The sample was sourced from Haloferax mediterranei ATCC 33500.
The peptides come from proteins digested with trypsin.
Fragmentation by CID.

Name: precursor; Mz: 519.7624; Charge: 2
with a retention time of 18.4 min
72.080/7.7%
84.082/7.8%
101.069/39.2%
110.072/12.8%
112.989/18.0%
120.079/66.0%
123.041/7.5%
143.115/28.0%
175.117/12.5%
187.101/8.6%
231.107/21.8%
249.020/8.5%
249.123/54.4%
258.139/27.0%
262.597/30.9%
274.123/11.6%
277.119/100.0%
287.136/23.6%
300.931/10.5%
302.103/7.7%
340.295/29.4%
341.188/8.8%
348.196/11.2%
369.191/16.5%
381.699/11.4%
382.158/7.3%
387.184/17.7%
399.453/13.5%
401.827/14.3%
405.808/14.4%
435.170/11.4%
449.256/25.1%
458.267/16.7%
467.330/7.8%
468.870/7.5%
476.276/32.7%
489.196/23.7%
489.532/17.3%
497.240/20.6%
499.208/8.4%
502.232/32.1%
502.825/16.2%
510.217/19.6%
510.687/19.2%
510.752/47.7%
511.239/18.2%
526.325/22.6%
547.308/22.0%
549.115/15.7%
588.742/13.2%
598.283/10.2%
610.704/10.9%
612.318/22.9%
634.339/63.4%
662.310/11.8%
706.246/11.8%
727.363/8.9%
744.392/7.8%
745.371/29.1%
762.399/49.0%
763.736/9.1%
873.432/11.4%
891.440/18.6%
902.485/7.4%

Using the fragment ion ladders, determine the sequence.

In neutral form, the 2+ precursor at m/z 519.7624 has a mass of 1037.510 Da.

y series, reading in from the C-terminus, initial value water plus a proton (19.018):
y(n) 476.276: +457.258 = a stretch that the mass alone does not identify
y(n) 547.308: +71.032 = A
y(n) 634.339: +87.031 = S
y(n) 762.399: +128.060 = Q
y(n) 891.440: +129.041 = E
The gap from the last y ion to the whole peptide (MH+) is 147.08, which corresponds to F

b ions in order from the N-terminus, measured from a proton (1.007):
b2 277.119: +276.112 = maybe E + F; order not shown
b(n) 662.310: +385.191 = a stretch that the mass alone does not identify
Last b ion to whole peptide (MH+, less water): 358.20 = a stretch that the mass alone does not identify

Across the two ladders, b 662.310 to the complement of y 476.276: 99.06 = V

From these steps alone: FEQSAV<358.20>.

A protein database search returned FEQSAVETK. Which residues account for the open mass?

358.20 Da is ETK, whose residues add up to 358.185.
The whole peptide comes to 1037.503 Da, against 1037.510 measured.

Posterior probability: 99%
Identified fragments:
m/z 476.276: y4
m/z 547.308: y5
m/z 634.339: y6
m/z 762.399: y7
m/z 381.699: y7²⁺
m/z 891.440: y8
m/z 277.119: b2
m/z 662.310: b6
m/z 458.267: y4-H2O
m/z 744.392: y7-H2O
m/z 745.371: y7-NH3
m/z 873.432: y8-H2O
m/z 249.123: a2
m/z 510.752: parent-H2O²⁺
m/z 511.239: parent-NH3²⁺
m/z 287.136: internal QSA
m/z 387.184: internal SAVE
m/z 72.080: V immonium
m/z 84.082: K-NH3 immonium
m/z 120.079: F immonium